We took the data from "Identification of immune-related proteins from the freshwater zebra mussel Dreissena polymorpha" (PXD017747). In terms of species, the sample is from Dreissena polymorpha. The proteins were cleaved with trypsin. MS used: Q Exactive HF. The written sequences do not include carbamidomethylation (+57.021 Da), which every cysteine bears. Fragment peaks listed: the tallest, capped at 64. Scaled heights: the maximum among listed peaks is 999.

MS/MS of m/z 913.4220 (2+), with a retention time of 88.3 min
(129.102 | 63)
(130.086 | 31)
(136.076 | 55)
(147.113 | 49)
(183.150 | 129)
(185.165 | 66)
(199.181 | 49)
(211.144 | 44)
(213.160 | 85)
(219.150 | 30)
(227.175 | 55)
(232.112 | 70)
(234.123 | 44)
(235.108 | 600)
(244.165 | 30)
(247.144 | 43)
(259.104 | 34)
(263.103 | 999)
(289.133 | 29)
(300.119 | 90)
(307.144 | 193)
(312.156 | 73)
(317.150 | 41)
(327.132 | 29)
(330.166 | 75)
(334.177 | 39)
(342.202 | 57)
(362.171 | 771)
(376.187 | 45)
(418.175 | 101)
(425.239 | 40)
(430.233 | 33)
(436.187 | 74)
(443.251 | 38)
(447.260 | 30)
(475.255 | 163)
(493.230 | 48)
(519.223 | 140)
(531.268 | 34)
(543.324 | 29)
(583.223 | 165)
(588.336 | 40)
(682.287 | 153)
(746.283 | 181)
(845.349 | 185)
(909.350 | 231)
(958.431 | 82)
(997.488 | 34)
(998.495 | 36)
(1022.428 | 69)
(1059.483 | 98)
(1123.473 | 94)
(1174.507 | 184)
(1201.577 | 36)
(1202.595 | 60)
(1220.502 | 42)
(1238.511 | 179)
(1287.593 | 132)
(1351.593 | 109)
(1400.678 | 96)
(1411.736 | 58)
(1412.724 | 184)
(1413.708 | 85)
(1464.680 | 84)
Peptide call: DFVLLDTLYYM(ox)ECK (confidence 99%)
Mods: oxidation on M11; Chemical formula: C83H124N16O26S2; Theoretical neutral mass: 1824.8314 Da; Matched intensity: 84%; Neutral mass: 1824.829 Da
Interpreted peaks:
147.113 y1+
307.144 y2+
436.187 y3+
583.223 y4+
746.283 y5+
909.350 y6+
1022.428 y7+
1123.473 y8+
1238.511 y9+
1351.593 y10+
1464.680 y11+
263.103 b2+
362.171 b3+
475.255 b4+
588.336 b5+
129.102 y1-H2O+
130.086 y1-NH3+
289.133 y2-H2O+
418.175 y3-H2O+
519.223 y4-CH4SO+
682.287 y5-CH4SO+
845.349 y6-CH4SO+
958.431 y7-CH4SO+
1059.483 y8-CH4SO+
1174.507 y9-CH4SO+
1220.502 y9-H2O+
1287.593 y10-CH4SO+
1400.678 y11-CH4SO+
235.108 a2+
334.177 a3+
447.260 a4+
185.165 VL-CO internal
199.181 LL-CO internal
213.160 VL internal
219.150 FV-CO internal
227.175 LL internal
247.144 FV internal
312.156 LDT-H2O internal
327.132 YY internal
330.166 LDT internal
342.202 LLD internal
443.251 LLDT internal
493.230 DTLY internal
136.076 immonium Y